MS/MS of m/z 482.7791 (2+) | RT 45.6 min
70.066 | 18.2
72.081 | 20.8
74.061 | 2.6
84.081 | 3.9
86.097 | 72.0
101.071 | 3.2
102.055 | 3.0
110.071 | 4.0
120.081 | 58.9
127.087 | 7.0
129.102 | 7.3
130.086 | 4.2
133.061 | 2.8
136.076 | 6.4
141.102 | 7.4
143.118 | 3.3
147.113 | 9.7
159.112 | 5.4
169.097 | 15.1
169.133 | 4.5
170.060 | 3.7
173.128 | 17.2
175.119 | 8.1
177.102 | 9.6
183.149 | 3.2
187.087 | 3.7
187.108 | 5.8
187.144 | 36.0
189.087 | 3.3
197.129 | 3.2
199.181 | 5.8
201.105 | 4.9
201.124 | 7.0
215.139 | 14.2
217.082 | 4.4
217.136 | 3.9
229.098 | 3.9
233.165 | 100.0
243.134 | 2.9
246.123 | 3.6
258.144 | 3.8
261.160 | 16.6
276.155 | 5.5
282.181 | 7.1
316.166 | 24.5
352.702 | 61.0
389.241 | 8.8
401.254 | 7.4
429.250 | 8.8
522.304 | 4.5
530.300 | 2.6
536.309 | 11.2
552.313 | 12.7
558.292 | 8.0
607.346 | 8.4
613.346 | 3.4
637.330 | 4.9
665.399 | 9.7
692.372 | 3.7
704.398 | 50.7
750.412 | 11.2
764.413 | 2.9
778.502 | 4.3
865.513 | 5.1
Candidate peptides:
- FIPAFIEK (prob. 99%)
Intensity explained: 68%
From protein: Dolichol-phosphate mannosyltransferase subunit 1 (PSYICH_LOCUS10998, A0A9P0D6C0)
Precursor neutral mass: 963.544 Da
Fragment assignments: imm P = 70.066, imm K-17 = 84.081, imm L/I = 86.097, imm E = 102.055, imm F = 120.081, y1-18 = 129.102, y1-17 = 130.086, int. PA-28 = 141.102, y1 = 147.113, int. PA = 169.097, int. IE-28 = 215.139, a2 = 233.165, int. IE = 243.134, y2-18 = 258.144, b2 = 261.160, y2 = 276.155, int. IPA = 282.181, int. PAF = 316.166, y6^2 = 352.702, y3 = 389.241, a4 = 401.254, b4 = 429.250, y4 = 536.309, int. PAFIE = 558.292, y5 = 607.346, y6 = 704.398

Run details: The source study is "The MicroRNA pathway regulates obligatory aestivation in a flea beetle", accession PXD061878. Sampled organism(s): Psylliodes chrysocephalus. Sample details: material: whole body, adult females (pool of 4). Digestion: trypsin. Measured on Q Exactive (HCD).